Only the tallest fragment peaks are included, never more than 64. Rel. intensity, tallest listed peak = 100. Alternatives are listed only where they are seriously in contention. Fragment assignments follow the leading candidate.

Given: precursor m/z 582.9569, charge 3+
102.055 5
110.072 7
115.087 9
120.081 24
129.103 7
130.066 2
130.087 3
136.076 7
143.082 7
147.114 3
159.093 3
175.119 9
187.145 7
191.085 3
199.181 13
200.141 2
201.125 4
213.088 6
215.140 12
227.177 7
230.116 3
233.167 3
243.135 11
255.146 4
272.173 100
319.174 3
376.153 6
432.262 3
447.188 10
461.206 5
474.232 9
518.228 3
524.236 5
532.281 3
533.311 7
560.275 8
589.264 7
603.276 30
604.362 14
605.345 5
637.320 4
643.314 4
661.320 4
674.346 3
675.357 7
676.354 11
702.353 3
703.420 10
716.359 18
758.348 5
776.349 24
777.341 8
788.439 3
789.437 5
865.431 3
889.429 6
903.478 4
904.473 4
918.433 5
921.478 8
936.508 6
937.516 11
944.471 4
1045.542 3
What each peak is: 175.119 (y1+ +R) | 272.173 (y2+ +P) | 474.232 (y4+ +SD) | 603.276 (y5+ +E) | 716.359 (y6+ +I) | 944.471 (y8+ +DL) | 143.082 (b2+ +AA) | 518.228 (b5+ +PDY) | 589.264 (b6+ +A) | 702.353 (b7+ +L) | 918.433 (b9+ +TD) | 255.146 (y2-NH3+) | 115.087 (a2+) | 376.153 (int PDY) | 447.188 (int APDY) | 560.275 (int PDYAL) | 661.320 (int PDYALT) | 102.055 (Imm-E) | 136.076 (Imm-Y)
Interpretation: AAPDYALTDLIESDPR
Confidence: 0.99
Other possibilities: none found
Formula: C76H119N19O28
Precursor error: +1.0 ppm
Explained intensity: 45%
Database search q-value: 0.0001
Precursor neutral mass: 1745.849 Da

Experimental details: The sample derives from Saccharomyces cerevisiae. The sample: material: mitochondria; method: Orbitrap Exploris 480, DDA positive mode. Enzyme: trypsin.